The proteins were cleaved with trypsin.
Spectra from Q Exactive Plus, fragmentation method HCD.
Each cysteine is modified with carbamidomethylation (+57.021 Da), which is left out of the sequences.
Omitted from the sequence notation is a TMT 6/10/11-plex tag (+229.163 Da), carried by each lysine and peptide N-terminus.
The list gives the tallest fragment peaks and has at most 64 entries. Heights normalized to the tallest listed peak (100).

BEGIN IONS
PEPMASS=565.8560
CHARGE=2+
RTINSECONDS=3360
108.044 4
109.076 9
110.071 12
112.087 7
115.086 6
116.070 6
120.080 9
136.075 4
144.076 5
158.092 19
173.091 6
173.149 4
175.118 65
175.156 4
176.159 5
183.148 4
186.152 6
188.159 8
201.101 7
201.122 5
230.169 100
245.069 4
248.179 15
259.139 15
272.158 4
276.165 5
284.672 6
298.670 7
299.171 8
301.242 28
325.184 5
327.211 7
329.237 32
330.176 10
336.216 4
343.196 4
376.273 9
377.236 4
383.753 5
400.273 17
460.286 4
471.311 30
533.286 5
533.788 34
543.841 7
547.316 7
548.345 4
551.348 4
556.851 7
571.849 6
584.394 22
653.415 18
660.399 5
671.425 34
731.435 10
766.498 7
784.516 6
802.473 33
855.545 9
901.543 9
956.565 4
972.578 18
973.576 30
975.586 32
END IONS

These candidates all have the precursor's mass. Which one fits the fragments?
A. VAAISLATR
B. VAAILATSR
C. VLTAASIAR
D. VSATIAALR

A
Matched b and y fragment ions: 14 for A, 9 for B, 3 for C and 3 for D.

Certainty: confident, 99%
Peak assignments: 112.087 (imm. R-NH3), 158.092 (y1-NH3), 173.091 (int. AT), 175.118 (y1), 201.122 (int. IS), 230.169 (tag ion), 259.139 (y2-NH3), 272.158 (int. AIS), 276.165 (y2), 301.242 (a1), 329.237 (b1), 330.176 (y3-NH3), 343.196 (int. AAIS), 400.273 (b2), 460.286 (y4), 471.311 (b3), 547.316 (y5), 556.851 (precursor-H2O²⁺), 584.394 (b4), 653.415 (b5-H2O), 660.399 (y6), 671.425 (b5), 731.435 (y7), 766.498 (b6-H2O), 784.516 (b6), 802.473 (y8), 855.545 (b7)